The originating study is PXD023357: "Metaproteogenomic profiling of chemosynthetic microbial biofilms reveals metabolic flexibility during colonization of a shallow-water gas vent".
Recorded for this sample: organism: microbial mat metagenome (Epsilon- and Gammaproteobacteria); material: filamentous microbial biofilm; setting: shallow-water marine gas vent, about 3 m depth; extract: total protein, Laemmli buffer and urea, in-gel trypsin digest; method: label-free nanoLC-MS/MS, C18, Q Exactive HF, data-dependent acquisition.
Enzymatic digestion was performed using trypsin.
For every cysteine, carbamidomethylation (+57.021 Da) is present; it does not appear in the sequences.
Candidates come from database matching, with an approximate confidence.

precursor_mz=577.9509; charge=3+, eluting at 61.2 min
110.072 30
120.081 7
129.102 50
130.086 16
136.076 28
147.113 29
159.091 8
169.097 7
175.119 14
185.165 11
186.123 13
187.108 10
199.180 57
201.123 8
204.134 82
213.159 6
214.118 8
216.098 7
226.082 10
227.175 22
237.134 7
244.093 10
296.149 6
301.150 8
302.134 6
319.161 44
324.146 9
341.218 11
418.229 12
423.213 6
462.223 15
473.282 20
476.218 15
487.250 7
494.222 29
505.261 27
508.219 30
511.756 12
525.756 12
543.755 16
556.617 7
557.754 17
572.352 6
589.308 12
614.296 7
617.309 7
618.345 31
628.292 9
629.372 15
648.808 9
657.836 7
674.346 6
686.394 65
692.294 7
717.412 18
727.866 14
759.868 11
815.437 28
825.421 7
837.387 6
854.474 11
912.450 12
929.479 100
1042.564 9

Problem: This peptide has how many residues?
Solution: 16 residues.

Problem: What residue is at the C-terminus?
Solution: The residue is lysine (K).

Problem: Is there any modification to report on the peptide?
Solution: Yes, the following: oxidation on M5 and deamidation on N14.

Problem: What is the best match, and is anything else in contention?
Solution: GGVGM(ox)HHWHVISVN(deam)GK (0.98)

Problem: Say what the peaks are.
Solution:
ion	m/z
y(1) +K	147.113
y(2) +G	204.134
y(3) +N(deam)	319.161
y(4) +V	418.229
y(5) +S	505.261
y(6) +I	618.345
y(7) +V	717.412
y(8) +H	854.474
y(10)^2 +HW	589.308
y(11)^2 +H	657.836
y(13)^2 +GM(ox)	759.868
b(3) +GGV	214.118
b(7)	692.294
b(9)^2 +WH	508.219
b(10)^2 +V	557.754
b(11)^2 +I	614.296
y(1)-H2O	129.102
y(1)-NH3	130.086
y(2)-NH3	187.108
y(3)-H2O	301.150
y(3)-NH3	302.134
y(5)-H2O	487.250
y(13)-CH4SO^2	727.866
b(7)-CH4SO	628.292
b(12)-H2O^2	648.808
a(3)	186.123
prec-CH4SO^3	556.617
int. WHV	423.213
imm H	110.072
imm W	159.091